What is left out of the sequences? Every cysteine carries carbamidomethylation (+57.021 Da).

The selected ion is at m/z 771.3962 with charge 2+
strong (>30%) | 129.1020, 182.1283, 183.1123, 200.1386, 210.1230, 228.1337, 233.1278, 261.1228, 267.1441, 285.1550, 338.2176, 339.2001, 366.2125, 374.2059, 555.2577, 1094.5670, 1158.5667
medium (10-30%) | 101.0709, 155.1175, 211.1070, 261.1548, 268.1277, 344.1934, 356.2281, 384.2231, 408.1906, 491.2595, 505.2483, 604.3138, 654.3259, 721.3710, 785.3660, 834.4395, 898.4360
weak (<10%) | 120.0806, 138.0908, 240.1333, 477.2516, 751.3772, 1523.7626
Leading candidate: QVGVPYIMVFM[Oxidation]NK
Confidence in the match: near certain, 99%
Runners-up: n/a
Molecular formula: C71H112N16O18S2 | Explained intensity: 79% | Cleavages seen: 8 of 12 | Observed mass: 1540.778 Da | Stretches of unproven order: Q1-V2, P5-I7, N12-K13
Matched peaks:
261.15 → y2
408.19 → y3
555.26 → y4
654.33 → y5
785.37 → y6
1158.57 → y9
228.13 → b2
285.16 → b3
384.22 → b4
129.10 → y1-H2O
344.19 → y3-CH4SO
491.26 → y4-CH4SO
721.37 → y6-CH4SO
1094.57 → y9-CH4SO
210.12 → b2-H2O
211.11 → b2-NH3
267.14 → b3-H2O
268.13 → b3-NH3
366.21 → b4-H2O
101.07 → a1
200.14 → a2
356.23 → a4
233.13 → int(PY-CO)
261.12 → int(PY)
374.21 → int(PYI)
505.25 → int(PYIM)
604.31 → int(PYIMV)
751.38 → int(PYIMVF)
120.08 → imm. F

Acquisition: Proteins were subjected to digestion with trypsin. Mass spectrometer: Q Exactive. Charge deconvolution was applied to those fragments whose charge was readable.